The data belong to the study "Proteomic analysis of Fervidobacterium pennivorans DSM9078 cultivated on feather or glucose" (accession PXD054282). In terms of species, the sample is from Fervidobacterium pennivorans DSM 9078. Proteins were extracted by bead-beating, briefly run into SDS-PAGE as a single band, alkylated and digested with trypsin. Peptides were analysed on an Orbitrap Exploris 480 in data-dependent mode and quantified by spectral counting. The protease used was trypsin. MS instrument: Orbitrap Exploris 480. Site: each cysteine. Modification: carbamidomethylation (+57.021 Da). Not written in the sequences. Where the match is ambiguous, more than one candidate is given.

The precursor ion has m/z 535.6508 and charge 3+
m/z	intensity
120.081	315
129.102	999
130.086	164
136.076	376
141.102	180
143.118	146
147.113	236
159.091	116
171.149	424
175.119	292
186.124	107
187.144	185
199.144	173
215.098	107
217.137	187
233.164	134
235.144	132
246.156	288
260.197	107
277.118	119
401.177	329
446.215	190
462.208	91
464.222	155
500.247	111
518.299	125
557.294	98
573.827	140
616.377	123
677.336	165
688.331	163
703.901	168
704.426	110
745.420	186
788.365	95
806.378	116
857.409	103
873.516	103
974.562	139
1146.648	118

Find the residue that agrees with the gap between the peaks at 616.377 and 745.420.
A difference of 129.043 is observed; it matches glutamate (E), residue mass 129.043.

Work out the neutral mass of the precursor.
1603.931 Da = 3 × (m/z − 1.00728).

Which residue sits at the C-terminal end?
R, arginine.

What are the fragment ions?
175.119 [y1 +R], 616.377 [y5], 745.420 [y6 +E], 873.516 [y7 +K], 974.562 [y8 +T], 1146.648 [y10 +TA], 573.827 [y10^2], 703.901 [y12^2 +FL], 199.144 [b2 +VV], 171.149 [a2], 120.081 [imm(F)]

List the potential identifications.
VVFLTATKETLVQR
Posterior probability: 0.99
Lower-ranked matches: none

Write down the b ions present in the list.
b2.